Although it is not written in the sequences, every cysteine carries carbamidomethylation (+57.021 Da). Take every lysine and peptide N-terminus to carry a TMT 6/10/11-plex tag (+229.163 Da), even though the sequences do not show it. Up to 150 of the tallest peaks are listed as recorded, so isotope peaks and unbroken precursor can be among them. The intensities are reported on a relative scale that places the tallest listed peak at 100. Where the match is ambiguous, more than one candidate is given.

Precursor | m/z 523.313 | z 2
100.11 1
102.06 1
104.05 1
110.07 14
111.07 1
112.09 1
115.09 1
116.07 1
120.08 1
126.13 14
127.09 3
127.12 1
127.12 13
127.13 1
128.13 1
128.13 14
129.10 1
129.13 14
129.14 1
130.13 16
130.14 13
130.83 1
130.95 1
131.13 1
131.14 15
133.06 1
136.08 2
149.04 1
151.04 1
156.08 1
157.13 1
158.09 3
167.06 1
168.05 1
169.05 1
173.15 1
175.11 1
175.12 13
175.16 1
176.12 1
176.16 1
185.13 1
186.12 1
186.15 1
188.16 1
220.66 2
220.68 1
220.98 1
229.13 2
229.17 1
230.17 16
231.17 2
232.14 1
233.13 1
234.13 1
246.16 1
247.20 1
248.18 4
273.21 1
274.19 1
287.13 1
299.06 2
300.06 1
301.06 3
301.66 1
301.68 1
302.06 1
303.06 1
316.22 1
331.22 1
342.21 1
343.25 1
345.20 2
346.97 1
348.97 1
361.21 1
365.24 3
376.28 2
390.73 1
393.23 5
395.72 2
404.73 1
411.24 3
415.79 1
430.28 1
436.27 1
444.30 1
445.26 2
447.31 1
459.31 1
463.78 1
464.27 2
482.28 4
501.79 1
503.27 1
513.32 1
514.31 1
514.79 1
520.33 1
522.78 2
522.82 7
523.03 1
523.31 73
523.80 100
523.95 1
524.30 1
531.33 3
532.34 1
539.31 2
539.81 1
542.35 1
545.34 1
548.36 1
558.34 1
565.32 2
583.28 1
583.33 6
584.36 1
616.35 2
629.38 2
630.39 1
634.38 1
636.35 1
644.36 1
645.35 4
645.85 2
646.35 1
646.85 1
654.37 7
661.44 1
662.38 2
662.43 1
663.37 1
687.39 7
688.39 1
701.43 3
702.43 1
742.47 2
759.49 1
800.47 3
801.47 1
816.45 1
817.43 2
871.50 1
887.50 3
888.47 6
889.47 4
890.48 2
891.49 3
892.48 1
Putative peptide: DASLALAR (99%)
Molecular formula: C42[13C]4H81N12[15N]O14 | Calculated monoisotopic mass: 1044.6130 Da | Share of listed intensity explained: 46% | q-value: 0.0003 | Measured neutral mass: 1044.611 Da | Stretches of unproven order: A2-S3
Peak assignments:
112.09	immonium R-17
126.13	reporter ion
127.12	reporter ion
127.12	reporter ion
127.13	reporter ion
128.13	reporter ion
128.13	reporter ion
129.13	reporter ion
129.14	reporter ion
130.13	reporter ion
130.14	reporter ion
131.13	reporter ion
131.14	reporter ion
158.09	y1-17
175.12	y1
176.12	y1 iso1
229.13	y2-17
230.17	tag ion
231.17	tag ion iso1
246.16	y2
342.21	y3-17
345.20	b1
430.28	y4
503.27	b3
514.31	precursor-18^2+
514.79	precursor-17^2+
523.31	precursor^2+
616.35	b4
687.39	b5
688.39	b5 iso1
701.43	y7
702.43	y7 iso1
800.47	b6
801.47	b6 iso1
871.50	b7

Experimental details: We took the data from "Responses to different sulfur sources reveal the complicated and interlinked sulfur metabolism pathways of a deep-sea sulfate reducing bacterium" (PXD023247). Sample source (organism): Oceanidesulfovibrio marinus. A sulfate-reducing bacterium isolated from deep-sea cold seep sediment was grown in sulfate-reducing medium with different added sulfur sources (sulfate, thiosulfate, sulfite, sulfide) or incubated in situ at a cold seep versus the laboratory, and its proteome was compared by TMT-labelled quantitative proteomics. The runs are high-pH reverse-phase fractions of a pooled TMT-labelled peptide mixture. The sample: run type: fraction series; strain: CS1; material: cells. The proteins had been digested by trypsin. Setup: Q Exactive Plus, HCD.